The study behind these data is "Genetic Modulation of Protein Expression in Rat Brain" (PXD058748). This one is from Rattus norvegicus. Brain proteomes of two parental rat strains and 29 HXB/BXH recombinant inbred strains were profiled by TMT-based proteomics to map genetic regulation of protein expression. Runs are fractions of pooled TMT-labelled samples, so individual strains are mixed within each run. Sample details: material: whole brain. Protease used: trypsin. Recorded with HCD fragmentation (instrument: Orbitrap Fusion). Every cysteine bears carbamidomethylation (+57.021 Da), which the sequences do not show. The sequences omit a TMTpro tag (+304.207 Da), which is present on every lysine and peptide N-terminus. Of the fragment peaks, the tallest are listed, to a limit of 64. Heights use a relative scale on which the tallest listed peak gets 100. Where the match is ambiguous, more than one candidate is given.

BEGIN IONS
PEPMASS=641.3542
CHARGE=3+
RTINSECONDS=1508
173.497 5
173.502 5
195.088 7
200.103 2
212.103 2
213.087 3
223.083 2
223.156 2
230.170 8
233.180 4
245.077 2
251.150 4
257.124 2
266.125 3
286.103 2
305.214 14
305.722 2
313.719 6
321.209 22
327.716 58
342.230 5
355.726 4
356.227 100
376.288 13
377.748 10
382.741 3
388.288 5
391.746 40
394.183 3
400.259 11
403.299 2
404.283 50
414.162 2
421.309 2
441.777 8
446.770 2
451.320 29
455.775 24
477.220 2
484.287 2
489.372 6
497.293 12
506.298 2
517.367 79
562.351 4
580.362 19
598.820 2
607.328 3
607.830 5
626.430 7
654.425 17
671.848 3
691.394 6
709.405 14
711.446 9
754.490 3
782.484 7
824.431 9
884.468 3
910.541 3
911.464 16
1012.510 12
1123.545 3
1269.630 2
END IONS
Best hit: VLHGAQTSDEEK
Assignment confidence: 0.99
Mass error: +0.3 ppm | Bond coverage: 11 of 11 | From protein: SRA stem-loop-interacting RNA-binding protein, mitochondrial (Slirp, D4A4W6) | Location: 143-154 | Species: Rattus norvegicus | Precursor neutral mass: 1921.041 Da | Residues the ladder does not order: none
Peak assignments:
m/z 451.320: y1
m/z 580.362: y2
m/z 709.405: y3
m/z 824.431: y4
m/z 911.464: y5
m/z 1012.510: y6
m/z 404.283: b1
m/z 517.367: b2
m/z 654.425: b3
m/z 327.716: b3^2
m/z 711.446: b4
m/z 356.227: b4^2
m/z 782.484: b5
m/z 391.746: b5^2
m/z 910.541: b6
m/z 455.775: b6^2
m/z 506.298: b7^2
m/z 607.328: b9^2
m/z 671.848: b10^2
m/z 562.351: y2-H2O
m/z 691.394: y3-H2O
m/z 1123.545: y7-NH3
m/z 382.741: b5-H2O^2
m/z 446.770: b6-H2O^2
m/z 497.293: b7-H2O^2
m/z 598.820: b9-NH3^2
m/z 376.288: a1
m/z 489.372: a2
m/z 626.430: a3
m/z 754.490: a5
m/z 195.088: internal HG
m/z 200.103: internal AQ
m/z 223.156: internal LH-CO
m/z 245.077: internal DE
m/z 251.150: internal LH
m/z 257.124: internal GAQ
m/z 266.125: internal HGA
m/z 394.183: internal HGAQ
m/z 305.214: tag ion
m/z 607.830: b9^2 isotope